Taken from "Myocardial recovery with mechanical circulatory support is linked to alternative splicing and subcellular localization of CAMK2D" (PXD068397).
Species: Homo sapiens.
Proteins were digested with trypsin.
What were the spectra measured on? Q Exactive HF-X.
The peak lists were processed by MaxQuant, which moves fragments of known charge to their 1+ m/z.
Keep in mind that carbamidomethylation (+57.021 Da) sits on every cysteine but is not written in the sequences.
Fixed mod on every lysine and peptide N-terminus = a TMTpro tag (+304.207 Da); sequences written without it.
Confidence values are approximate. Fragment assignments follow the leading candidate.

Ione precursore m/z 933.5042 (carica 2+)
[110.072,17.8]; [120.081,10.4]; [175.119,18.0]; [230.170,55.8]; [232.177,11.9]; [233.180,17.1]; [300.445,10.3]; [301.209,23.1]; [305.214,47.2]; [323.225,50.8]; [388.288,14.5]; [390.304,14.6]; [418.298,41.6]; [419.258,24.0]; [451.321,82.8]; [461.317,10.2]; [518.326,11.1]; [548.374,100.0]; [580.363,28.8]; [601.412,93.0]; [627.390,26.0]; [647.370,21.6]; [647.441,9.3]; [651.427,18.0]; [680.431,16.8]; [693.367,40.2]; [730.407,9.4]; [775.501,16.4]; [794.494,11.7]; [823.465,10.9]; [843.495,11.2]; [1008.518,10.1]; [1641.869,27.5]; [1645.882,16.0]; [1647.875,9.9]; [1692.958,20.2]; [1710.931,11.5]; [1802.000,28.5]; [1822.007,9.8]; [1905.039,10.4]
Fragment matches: 451.32 [y1 +K], 580.36 [y2 +E], 794.49 [y4 +TI], 419.26 [b1 +N], 518.33 [b2 +V], 647.37 [b3 +E], 730.41 [b4-CH4SO], 1008.52 [b6-CH4SO], 120.08 [F immonium], 305.21 [intact tag]
Proposed peptide: NVEM[Oxidation]FMTIEK
Probability correct: 70%
Lower-ranked matches: NVEMFM[Oxidation]TIEK - 30%
The peaks do not settle the modification site.
Protein: SWI/SNF complex subunit SMARCC2 (SMARCC2, Q8TAQ2); Protein positions: 120-129; Taxon: Homo sapiens; Neutral mass: 1864.994 Da